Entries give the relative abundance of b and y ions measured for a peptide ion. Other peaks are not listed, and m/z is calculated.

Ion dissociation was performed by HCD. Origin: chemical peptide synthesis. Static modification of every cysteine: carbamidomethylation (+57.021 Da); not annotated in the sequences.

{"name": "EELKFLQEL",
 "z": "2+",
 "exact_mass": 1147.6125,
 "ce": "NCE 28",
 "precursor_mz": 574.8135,
 "mz": [1019.577, 1017.525, 890.535, 888.483, 777.451, 760.424, 649.356, 647.340, 509.266, 502.287, 500.271, 444.745, 389.203, 372.177, 261.145, 259.092, 132.102],
 "intensity": [4.1, 30.7, 50.2, 51.6, 45.4, 50.6, 9.5, 19.6, 6.8, 1.9, 24.1, 4.5, 31.9, 20.5, 31.5, 47.3, 100.0],
 "ion": ["y8", "b8", "y7", "b7", "y6", "b6", "y5", "b5", "b8++", "y4", "b4", "b7++", "y3", "b3", "y2", "b2", "y1"]}

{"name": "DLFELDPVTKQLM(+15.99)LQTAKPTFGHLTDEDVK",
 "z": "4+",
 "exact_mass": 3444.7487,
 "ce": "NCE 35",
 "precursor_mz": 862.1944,
 "mz": [1358.659, 1030.509, 1013.490, 950.494, 943.488, 905.146, 830.437, 819.409, 743.880, 706.325, 679.833, 505.229, 490.251, 376.187, 361.208, 246.181, 229.118, 147.113],
 "intensity": [69.2, 12.5, 21.7, 16.7, 11.6, 16.3, 22.9, 22.3, 10.9, 10.4, 32.7, 44.2, 15.2, 49.4, 10.3, 68.5, 100.0, 44.6],
 "ion": ["y12", "b9", "y9", "y17++", "y25+++", "y24+++", "b14++", "y7", "y13++", "y6", "y12++", "b4", "y4", "b3", "y3", "y2", "b2", "y1"]}

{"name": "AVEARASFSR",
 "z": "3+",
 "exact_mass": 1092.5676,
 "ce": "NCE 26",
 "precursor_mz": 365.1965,
 "mz": [567.289, 527.294, 511.773, 496.251, 462.238, 409.219, 397.717, 362.198, 300.155, 262.151, 175.119, 171.113],
 "intensity": [4.3, 0.1, 18.2, 2.6, 100.0, 1.5, 23.5, 0.7, 0.2, 1.0, 2.8, 4.9],
 "ion": ["y5", "b5", "y9++", "y4", "y8++", "y3", "y7++", "y6++", "b3", "y2", "y1", "b2"]}

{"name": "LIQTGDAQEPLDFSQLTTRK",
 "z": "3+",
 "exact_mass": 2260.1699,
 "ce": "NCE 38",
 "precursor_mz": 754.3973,
 "mz": [1562.817, 1434.759, 1305.716, 1208.663, 1095.579, 980.552, 956.468, 953.979, 903.455, 833.484, 817.431, 746.452, 717.883, 699.367, 653.362, 618.393, 604.835, 548.293, 505.309, 490.780, 456.282, 417.246, 404.262, 355.234, 303.214, 227.175, 147.113],
 "intensity": [3.2, 20.4, 100.0, 11.6, 36.5, 52.0, 1.7, 1.4, 3.5, 41.5, 4.7, 16.3, 4.7, 1.9, 38.6, 24.8, 4.0, 6.5, 35.2, 6.1, 2.2, 2.8, 14.5, 13.9, 7.0, 27.4, 5.4],
 "ion": ["y13", "y12", "y11", "y10", "y9", "y8", "b9", "y17++", "y16++", "y7", "y14++", "y6", "y12++", "b7", "y11++", "y5", "y10++", "y9++", "y4", "y8++", "b4", "y7++", "y3", "b3", "y2", "b2", "y1"]}

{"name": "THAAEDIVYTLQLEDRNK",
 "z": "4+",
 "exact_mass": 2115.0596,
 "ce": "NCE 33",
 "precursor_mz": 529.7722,
 "mz": [1116.601, 1015.553, 902.469, 837.410, 774.410, 738.342, 689.870, 661.326, 640.336, 625.258, 619.311, 558.804, 532.284, 510.231, 508.280, 451.738, 427.226, 417.257, 387.709, 381.188, 369.674, 310.151, 261.156, 239.114, 147.113],
 "intensity": [7.1, 14.8, 27.9, 9.3, 38.0, 59.7, 27.8, 24.3, 84.3, 100.0, 1.0, 41.6, 12.0, 13.3, 28.3, 10.7, 0.9, 11.6, 1.3, 11.5, 1.4, 18.5, 4.1, 27.9, 9.9],
 "ion": ["y9", "y8", "y7", "b8", "y6", "b7", "y11++", "y5", "y10++", "b6", "b16+++", "y9++", "y4", "b5", "y8++", "y7++", "y10+++", "y3", "y6++", "b4", "b7++", "b3", "y2", "b2", "y1"]}